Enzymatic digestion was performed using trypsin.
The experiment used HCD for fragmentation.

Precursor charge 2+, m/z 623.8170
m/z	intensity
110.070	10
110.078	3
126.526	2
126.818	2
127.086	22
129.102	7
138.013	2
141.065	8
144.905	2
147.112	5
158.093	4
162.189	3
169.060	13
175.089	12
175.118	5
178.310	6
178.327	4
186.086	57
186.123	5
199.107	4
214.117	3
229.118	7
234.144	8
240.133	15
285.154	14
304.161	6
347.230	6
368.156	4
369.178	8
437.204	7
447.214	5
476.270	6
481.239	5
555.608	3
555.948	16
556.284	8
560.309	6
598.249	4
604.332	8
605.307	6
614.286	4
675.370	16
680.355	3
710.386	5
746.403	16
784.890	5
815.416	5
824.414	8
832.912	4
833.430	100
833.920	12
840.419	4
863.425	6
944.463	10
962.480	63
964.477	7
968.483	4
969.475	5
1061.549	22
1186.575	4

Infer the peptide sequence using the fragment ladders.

For the precursor at m/z 623.8170 in charge state 2+, the neutral mass is 1245.619 Da.

y series, read from the C-terminus, beginning at water plus a proton (19.018):
y1 147.112: +128.094 = K
y2 234.144: +87.032 = S
y3 347.230: +113.086 = L/I
y4 476.270: +129.040 = E
y5 604.332: +128.062 = Q
y6 675.370: +71.038 = A
y7 746.403: +71.033 = A
y8 833.430: +87.027 = S
y9 962.480: +129.050 = E
y10 1061.549: +99.069 = V
From the final y ion to the whole peptide (MH+): 185.08 = a gap, perhaps A + N, or G + Q

The b ladder begins at 1.007 (a proton) and is read from the N-terminus:
b2 186.086: +185.079 = a gap, perhaps A + N, or G + Q
b3 285.154: +99.068 = V

So far the sequence reads [185.079 Da]VESAAQELSK, with masses in place of the unread parts. L stands for leucine or isoleucine, which have the same mass.

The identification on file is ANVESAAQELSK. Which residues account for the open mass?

The gap of 185.079 is AN, calculated 185.080.
Calculated mass 1245.620 Da; observed 1245.619 Da.

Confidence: very high
Labelled peaks: 833.430 y8 | 962.480 y9 | 186.086 b2 | 1061.549 y10 | 675.370 y6 | 746.403 y7 | 285.154 b3 | 169.060 b2-NH3 | 944.463 y9-H2O | 234.144 y2 | 604.332 y5 | 229.118 internal-VE | 129.102 y1-H2O | 347.230 y3 | 476.270 y4 | 147.112 y1 | 186.123 internal-NV-CO | 815.416 y8-H2O | 158.093 a2 | 214.117 internal-NV